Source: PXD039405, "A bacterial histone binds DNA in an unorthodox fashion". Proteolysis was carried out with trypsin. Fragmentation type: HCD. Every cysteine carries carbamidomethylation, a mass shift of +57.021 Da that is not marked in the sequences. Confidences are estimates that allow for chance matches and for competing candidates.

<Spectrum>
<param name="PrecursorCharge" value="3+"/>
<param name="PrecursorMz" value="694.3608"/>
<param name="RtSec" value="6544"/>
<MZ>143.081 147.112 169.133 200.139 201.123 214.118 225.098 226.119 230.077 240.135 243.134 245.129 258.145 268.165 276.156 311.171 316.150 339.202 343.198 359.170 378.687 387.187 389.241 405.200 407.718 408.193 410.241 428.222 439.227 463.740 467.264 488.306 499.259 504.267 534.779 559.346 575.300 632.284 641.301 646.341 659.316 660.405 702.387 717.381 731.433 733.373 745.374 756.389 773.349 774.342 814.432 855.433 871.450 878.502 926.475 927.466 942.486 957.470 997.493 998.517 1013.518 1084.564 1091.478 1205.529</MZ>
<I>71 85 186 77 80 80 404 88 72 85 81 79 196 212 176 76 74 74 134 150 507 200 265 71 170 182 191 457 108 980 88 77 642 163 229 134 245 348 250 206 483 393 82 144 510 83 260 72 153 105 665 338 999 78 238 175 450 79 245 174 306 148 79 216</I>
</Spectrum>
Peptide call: W[Oxidation]GVSAAAPVAAAAAGPAAAVEEK, 70%
Explained peaks:
* 143.081 = int AA
* 147.112 = y1
* 214.118 = int AAA
* 226.119 = int AGP
* 240.135 = int AAP
* 258.145 = y2-H2O
* 268.165 = int APV
* 276.156 = y2
* 311.171 = int AAAP
* 339.202 = int AAPV
* 359.170 = b3
* 387.187 = y3-H2O
* 405.200 = y3
* 407.718 = y8++
* 410.241 = int PVAAA
* 504.267 = y4
* 575.300 = y5
* 641.301 = b7-H2O
* 646.341 = y6
* 659.316 = b7
* 717.381 = y7
* 814.432 = y8
* 855.433 = b9
* 871.450 = y9
* 926.475 = b10
* 942.486 = y10
* 997.493 = b11
* 1013.518 = y11
* 1084.564 = y12